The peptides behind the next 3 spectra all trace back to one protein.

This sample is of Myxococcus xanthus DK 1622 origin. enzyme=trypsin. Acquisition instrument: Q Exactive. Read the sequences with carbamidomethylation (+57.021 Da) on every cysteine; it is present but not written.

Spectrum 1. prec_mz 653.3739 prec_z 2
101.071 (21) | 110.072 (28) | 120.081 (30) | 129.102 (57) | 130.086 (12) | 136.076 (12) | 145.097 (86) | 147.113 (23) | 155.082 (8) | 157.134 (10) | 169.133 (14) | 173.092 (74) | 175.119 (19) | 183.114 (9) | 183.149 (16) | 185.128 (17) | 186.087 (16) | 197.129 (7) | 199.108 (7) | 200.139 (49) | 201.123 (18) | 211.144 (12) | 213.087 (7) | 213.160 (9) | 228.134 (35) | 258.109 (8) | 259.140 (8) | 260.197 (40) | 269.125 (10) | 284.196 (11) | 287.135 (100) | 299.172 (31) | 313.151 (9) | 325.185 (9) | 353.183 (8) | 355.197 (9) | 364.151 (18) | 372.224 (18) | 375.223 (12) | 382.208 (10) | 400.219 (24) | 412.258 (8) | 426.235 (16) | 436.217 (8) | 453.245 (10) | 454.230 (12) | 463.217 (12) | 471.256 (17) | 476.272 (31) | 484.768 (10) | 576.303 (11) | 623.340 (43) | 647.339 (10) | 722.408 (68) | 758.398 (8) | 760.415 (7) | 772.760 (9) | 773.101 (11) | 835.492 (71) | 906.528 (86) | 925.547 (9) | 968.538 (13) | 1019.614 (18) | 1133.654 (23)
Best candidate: TANLAIVFTDIK
ID confidence: very strong
Explained peaks: [(120.081, "immonium F"), (129.102, "y(1)-H2O"), (130.086, "y(1)-NH3"), (145.097, "a(2)"), (147.113, "y(1)"), (155.082, "b(2)-H2O"), (157.134, "int LA-CO"), (173.092, "b(2)"), (185.128, "int LA"), (186.087, "int AN"), (200.139, "int NL-CO"), (213.160, "int IV"), (228.134, "int NL"), (259.140, "a(3)"), (260.197, "y(2)"), (269.125, "b(3)-H2O"), (284.196, "int AIV"), (287.135, "b(3)"), (299.172, "int ANL"), (364.151, "int FTD"), (372.224, "a(4)"), (375.223, "y(3)"), (382.208, "b(4)-H2O"), (400.219, "b(4)"), (412.258, "int NLAI"), (453.245, "b(5)-H2O"), (454.230, "b(5)-NH3"), (463.217, "int VFTD"), (471.256, "b(5)"), (476.272, "y(4)"), (623.340, "y(5)"), (722.408, "y(6)"), (835.492, "y(7)"), (906.528, "y(8)"), (1019.614, "y(9)"), (1133.654, "y(10)")]

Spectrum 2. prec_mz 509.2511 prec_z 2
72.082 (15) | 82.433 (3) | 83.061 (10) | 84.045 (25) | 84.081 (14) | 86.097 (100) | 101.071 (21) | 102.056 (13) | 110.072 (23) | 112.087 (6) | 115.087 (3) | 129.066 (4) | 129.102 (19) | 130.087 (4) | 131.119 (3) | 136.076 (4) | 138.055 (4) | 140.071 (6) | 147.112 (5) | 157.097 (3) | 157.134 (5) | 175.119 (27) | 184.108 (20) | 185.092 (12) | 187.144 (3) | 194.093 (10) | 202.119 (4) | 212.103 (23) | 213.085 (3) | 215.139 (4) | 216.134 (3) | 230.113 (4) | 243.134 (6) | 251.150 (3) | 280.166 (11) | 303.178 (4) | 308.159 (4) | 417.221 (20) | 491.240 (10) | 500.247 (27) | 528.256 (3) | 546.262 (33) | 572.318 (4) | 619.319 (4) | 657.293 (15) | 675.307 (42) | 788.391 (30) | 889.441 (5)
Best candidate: QTLEENQR
ID confidence: very strong
Explained peaks: [(84.045, "immonium E-H2O"), (86.097, "immonium L/I"), (101.071, "a(1)"), (102.056, "immonium E"), (112.087, "immonium R-NH3"), (175.119, "y(1)"), (187.144, "int TL-CO"), (202.119, "a(2)"), (212.103, "b(2)-H2O"), (213.085, "b(2)-NH3"), (215.139, "int TL"), (230.113, "b(2)"), (243.134, "int LE"), (303.178, "y(2)"), (417.221, "y(3)"), (500.247, "precursor-H2O^2"), (528.256, "y(4)-H2O"), (546.262, "y(4)"), (657.293, "y(5)-H2O"), (675.307, "y(5)"), (788.391, "y(6)"), (889.441, "y(7)")]

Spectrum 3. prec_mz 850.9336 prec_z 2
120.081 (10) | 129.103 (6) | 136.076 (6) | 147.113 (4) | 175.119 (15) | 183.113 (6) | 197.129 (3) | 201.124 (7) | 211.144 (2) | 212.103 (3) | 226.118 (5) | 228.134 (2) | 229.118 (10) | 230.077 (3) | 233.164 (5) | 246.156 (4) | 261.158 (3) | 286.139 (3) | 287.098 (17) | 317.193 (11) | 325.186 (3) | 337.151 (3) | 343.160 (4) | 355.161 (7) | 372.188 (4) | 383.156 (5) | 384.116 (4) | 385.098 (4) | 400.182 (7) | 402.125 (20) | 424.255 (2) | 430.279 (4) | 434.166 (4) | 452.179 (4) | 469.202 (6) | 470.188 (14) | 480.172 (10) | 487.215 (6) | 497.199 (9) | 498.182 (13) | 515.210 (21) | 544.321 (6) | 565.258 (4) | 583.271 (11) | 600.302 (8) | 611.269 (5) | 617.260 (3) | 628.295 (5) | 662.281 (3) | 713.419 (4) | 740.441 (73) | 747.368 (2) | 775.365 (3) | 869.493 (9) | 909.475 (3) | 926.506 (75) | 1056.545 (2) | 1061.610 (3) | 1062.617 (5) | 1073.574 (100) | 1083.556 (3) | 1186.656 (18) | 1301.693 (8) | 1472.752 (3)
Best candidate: LDGNDIFGEPVNIAAR
ID confidence: very strong
Explained peaks: [(120.081, "immonium F"), (175.119, "y(1)"), (197.129, "int PV"), (201.124, "a(2)"), (228.134, "int NI"), (229.118, "b(2)"), (230.077, "int ND"), (233.164, "int IF-CO"), (246.156, "y(2)"), (261.158, "int IF"), (286.139, "b(3)"), (287.098, "int DGN"), (317.193, "y(3)"), (343.160, "int NDI"), (372.188, "a(4)"), (383.156, "b(4)-NH3"), (400.182, "b(4)"), (402.125, "int DGND"), (424.255, "int PVNI"), (430.279, "y(4)"), (487.215, "a(5)"), (497.199, "b(5)-H2O"), (498.182, "b(5)-NH3"), (515.210, "b(5)"), (544.321, "y(5)"), (600.302, "a(6)"), (611.269, "b(6)-NH3"), (628.295, "b(6)"), (740.441, "y(7)"), (747.368, "a(7)"), (775.365, "b(7)"), (909.475, "y(9)-NH3"), (926.506, "y(9)"), (1056.545, "y(10)-NH3"), (1073.574, "y(10)"), (1186.656, "y(11)"), (1301.693, "y(12)"), (1472.752, "y(14)")]

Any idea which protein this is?
Adenylate/guanylate cyclase domain protein (MXAN_4188, Q1D4R0).

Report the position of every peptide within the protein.
TANLAIVFTDIK (21-32), QTLEENQR (41-48), LDGNDIFGEPVNIAAR (123-138).

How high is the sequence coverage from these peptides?
Sequence coverage: 36/456 residues, 8%.